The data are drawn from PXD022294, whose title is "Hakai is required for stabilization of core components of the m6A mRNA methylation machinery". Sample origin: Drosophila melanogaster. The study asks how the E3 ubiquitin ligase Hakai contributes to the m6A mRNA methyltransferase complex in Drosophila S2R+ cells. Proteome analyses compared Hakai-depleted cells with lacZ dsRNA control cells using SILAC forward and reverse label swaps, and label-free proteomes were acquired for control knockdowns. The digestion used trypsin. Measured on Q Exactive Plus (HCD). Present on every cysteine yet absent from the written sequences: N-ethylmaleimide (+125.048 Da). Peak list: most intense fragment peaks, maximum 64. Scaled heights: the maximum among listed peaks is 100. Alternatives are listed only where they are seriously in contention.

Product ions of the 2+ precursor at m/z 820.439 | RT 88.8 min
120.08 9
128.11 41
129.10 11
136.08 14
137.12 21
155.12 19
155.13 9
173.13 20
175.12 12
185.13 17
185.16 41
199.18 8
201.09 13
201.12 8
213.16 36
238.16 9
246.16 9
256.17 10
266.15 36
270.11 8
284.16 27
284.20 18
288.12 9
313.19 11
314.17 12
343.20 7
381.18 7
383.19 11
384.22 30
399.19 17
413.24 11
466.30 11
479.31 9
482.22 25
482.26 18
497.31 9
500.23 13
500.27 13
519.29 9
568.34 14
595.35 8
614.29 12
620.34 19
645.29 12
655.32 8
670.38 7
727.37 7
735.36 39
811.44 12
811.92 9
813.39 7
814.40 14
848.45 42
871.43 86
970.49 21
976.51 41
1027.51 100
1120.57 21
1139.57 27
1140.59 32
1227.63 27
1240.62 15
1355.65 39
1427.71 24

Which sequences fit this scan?
VIAESIGVGSLSDDAAK[Label:13C(6)15N(2)] (0.99)

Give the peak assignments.
y1+ at 155.13 | y6+ at 614.29 | y7+ at 727.37 | y8+ at 814.40 | y9+ at 871.43 | y10+ at 970.49 | y11+ at 1027.51 | y12+ at 1140.59 | y13+ at 1227.63 | y15+ at 1427.71 | b2+ at 213.16 | b3+ at 284.20 | b4+ at 413.24 | b5+ at 500.27 | b7+ at 670.38 | y1-H2O+ at 137.12 | b5-H2O+ at 482.26 | b6-H2O+ at 595.35 | a2+ at 185.16 | precursor-NH3++ at 811.92 | int. SI-CO at 173.13 | int. IA at 185.13 | int. AE at 201.09 | int. SI at 201.12 | int. AES-H2O at 270.11 | int. AES at 288.12 | int. IAE at 314.17

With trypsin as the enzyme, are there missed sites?
None.

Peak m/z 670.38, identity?
Peak m/z 670.38 -> b7+: the first 7 residues (VIAESIG), charge 1+.

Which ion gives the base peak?
The identity of the m/z 1027.51 peak is y11+: the last 11 residues (GVGSLSDDAAK), charge 1+.